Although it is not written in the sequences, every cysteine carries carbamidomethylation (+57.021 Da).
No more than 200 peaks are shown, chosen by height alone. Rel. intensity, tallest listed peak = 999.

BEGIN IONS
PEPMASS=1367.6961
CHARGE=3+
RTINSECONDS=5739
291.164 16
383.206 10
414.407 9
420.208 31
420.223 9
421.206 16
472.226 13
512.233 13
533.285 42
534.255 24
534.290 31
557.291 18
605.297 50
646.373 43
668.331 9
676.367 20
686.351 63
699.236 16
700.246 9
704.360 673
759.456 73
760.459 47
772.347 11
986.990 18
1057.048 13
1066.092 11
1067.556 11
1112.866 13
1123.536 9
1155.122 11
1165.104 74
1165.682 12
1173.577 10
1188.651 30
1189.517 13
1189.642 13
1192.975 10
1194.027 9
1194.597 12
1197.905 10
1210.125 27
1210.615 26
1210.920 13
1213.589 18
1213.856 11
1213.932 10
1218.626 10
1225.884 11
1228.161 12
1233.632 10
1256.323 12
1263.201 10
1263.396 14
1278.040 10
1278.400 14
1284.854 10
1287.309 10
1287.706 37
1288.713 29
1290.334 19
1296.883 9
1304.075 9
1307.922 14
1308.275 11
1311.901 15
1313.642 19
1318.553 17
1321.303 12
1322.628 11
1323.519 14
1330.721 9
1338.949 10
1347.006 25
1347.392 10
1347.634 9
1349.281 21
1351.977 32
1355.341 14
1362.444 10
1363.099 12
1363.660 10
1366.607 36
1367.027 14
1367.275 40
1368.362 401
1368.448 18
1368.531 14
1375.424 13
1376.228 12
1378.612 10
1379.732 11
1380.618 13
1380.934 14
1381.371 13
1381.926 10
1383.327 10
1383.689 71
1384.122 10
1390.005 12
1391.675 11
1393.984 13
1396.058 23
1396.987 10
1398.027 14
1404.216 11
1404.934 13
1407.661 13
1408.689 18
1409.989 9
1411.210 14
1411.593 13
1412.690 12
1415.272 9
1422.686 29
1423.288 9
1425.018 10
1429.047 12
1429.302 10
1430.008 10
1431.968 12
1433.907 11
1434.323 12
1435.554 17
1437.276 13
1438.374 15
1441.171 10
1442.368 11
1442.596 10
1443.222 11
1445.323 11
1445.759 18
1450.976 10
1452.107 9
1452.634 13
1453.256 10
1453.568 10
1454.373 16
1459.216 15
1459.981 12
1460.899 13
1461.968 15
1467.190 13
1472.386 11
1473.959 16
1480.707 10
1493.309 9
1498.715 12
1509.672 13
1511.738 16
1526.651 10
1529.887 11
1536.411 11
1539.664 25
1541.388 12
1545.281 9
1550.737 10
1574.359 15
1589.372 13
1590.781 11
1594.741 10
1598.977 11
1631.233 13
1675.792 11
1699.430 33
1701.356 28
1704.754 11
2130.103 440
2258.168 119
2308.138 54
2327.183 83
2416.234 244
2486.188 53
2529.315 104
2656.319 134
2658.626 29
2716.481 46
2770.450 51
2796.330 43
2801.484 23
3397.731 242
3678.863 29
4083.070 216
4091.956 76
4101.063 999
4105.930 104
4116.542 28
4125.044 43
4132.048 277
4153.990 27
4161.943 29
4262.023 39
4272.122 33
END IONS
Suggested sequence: FSPTTAVPGEENTLQISAQPGSLCGLSAVDQSVLILESGK
Posterior probability: 0.90
Not ruled out: none close
Elemental formula: C177H290N46O63S | Calculated mass: 4100.0624 Da | Intensity explained: 52% | Bond coverage: 18 of 39
Interpreted peaks: 291.164 -> y3, 420.208 -> y4, 533.285 -> y5, 534.255 -> b5, 605.297 -> b6, 646.373 -> y6, 676.367 -> a7, 686.351 -> b7-H2O, 704.360 -> b7, 759.456 -> y7, 760.459 -> y7 13C, 1057.048 -> y21-NH3^2, 1165.104 -> y23^2, 1188.651 -> y11, 1287.706 -> y12, 1288.713 -> y12 13C, 1445.759 -> y14, 2130.103 -> y21, 2258.168 -> y22, 2308.138 -> b23-H2O, 2416.234 -> y24, 2486.188 -> b24, 2529.315 -> y25, 2656.319 -> b26, 2770.450 -> y27, 2796.330 -> b28-H2O, 3397.731 -> y33, 4101.063 -> parent

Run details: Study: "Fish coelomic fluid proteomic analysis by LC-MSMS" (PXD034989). Proteins were proteolysed with trypsin. Acquisition instrument: timsTOF Pro.